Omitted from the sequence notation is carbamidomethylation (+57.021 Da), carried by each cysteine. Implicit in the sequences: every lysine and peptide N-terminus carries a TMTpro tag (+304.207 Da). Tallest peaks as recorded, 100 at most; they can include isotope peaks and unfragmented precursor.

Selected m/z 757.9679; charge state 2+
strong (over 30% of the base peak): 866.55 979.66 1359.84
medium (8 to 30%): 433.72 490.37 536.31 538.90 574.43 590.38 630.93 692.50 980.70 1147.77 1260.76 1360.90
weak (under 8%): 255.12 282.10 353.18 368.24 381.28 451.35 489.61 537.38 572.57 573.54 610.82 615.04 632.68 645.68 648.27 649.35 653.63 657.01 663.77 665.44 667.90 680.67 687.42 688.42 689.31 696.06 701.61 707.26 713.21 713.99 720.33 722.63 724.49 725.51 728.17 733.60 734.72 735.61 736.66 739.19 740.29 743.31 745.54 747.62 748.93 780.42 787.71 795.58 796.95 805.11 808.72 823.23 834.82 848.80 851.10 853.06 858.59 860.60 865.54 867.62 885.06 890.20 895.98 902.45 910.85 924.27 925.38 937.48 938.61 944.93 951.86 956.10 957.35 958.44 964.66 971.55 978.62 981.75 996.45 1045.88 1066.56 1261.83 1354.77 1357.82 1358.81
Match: TLAYLLPAIVH (0.99)
Formula: C67[13C]7H120N14[15N]2O17
Backbone bonds with an ion: 6 of 10
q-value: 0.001
Protein match: Probable ATP-dependent RNA helicase DDX17 (DDX17, Q92841)
Termini: one end was not made by the enzyme
Order taken from the database: T1-A3, Y4-L5, P7-A8
Labelled peaks: 255.12 = y2; 368.24 = y3; 536.31 = y5; 537.38 = y5 13C; 590.38 = b3; 725.51 = a4; 866.55 = b5; 867.62 = b5 13C; 979.66 = b6; 980.70 = b6 13C; 1147.77 = b8; 1260.76 = b9; 1261.83 = b9 13C; 1359.84 = b10; 1360.90 = b10 13C

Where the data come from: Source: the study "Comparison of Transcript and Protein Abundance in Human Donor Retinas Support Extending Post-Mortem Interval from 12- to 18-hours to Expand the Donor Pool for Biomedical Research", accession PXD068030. The sample was taken from Homo sapiens. Recorded for this sample: material: retina (macular punch inferior to fovea); mixed in multiplex: post-mortem interval 12 h and 18 h, 7 donors; fraction: high pH fraction 34% acetonitrile. The proteins underwent trypsin digestion. Which instrument and fragmentation? Orbitrap Eclipse and CID. Expect fragment mass errors of up to 0.5 m/z.